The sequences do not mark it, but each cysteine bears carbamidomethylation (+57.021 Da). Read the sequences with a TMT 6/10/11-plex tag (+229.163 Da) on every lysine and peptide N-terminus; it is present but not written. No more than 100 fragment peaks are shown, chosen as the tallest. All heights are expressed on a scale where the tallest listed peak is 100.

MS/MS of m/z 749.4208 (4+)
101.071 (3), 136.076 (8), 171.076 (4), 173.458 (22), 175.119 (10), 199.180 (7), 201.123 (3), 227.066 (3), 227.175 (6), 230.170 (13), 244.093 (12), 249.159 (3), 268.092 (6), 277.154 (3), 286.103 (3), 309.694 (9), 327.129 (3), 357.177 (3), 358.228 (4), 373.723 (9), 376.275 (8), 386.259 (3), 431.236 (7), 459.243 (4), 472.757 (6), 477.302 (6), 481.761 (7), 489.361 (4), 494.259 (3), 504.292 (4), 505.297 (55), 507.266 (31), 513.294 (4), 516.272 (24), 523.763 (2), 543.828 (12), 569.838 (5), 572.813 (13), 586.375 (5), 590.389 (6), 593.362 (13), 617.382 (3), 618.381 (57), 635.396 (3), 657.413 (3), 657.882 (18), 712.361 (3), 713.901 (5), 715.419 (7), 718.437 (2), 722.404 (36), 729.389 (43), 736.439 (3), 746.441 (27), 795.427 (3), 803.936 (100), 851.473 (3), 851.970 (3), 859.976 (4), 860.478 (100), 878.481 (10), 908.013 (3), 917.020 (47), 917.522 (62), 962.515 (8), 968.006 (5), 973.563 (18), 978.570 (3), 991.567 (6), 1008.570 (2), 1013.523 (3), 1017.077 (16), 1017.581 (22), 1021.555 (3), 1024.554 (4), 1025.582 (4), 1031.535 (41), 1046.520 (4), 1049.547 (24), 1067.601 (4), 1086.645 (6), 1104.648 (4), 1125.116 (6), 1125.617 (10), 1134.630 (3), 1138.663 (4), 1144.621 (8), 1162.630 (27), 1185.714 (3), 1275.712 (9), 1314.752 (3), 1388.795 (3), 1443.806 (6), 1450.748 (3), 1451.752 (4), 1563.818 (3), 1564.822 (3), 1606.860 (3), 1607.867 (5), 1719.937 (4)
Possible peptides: {"AGFIQDTSLILYEEVKPNLTER": "99%"}
Theoretical neutral mass: 2993.6479 Da | Share of listed intensity explained: 78% | Source protein: Ubiquitin carboxyl-terminal hydrolase 7 (USP7, Q93009) | Residues the ladder does not order: A1-G2, P17-E21
Labelled peaks:
101.071,Imm-Q
136.076,Imm-Y
175.119,y1
199.180,int. LI-CO
201.123,int. SL
227.175,int. LI
230.170,whole tag
244.093,int. QD
249.159,int. LY-CO
277.154,int. LY
357.177,int. IQD
358.228,b2
477.302,a3
505.297,b3
543.828,y7^2
586.375,int. EVK
590.389,a4
593.362,y8^2
618.381,b4
657.882,y9^2
712.361,y6-NH3
715.419,int. EEVK
722.404,y10^2
729.389,y6
746.441,b5
795.427,y11-NH3^2
803.936,y11^2
851.473,y12-H2O^2
851.970,y12-NH3^2
860.478,y12^2
908.013,y13-H2O^2
917.020,y13^2
917.522,y13^2 iso1
962.515,b7
973.563,y14^2
1008.570,y15-NH3^2
1017.077,y15^2
1017.581,y15^2 iso1
1021.555,a8
1031.535,b8-H2O
1049.547,b8
1067.601,y16^2
1086.645,y7
1125.116,y17^2
1125.617,y17^2 iso1
1134.630,a9
1144.621,b9-H2O
1162.630,b9
1185.714,y8
1275.712,b10
1314.752,y9
1388.795,b11
1443.806,y10
1606.860,y11
1607.867,y11 iso1
1719.937,y12

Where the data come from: The sample comes from Homo sapiens. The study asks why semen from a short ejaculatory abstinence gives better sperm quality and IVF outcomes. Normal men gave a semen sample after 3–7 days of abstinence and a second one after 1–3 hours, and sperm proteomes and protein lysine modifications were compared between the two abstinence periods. Sample details: material: sperm from semen; clinical group: normal. Proteins were proteolysed with trypsin. Mass spectrometer Orbitrap Fusion, fragmentation HCD.